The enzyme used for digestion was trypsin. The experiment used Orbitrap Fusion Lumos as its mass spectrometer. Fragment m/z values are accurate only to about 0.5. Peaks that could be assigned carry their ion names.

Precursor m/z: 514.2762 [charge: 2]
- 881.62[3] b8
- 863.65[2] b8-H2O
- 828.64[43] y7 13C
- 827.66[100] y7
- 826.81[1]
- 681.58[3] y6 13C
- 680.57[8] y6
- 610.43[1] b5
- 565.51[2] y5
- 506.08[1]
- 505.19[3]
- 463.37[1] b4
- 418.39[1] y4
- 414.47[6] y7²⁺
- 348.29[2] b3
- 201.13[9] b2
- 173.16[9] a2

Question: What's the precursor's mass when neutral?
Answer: Mass (neutral) 1026.538 Da, computed as (m/z − 1.00728) × 2.

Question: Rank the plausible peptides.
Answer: {"SIFDFSAIK": "99%"}

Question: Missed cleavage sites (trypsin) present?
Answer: Missed sites: 0.

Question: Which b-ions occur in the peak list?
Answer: b2, b3, b4, b5 and b8.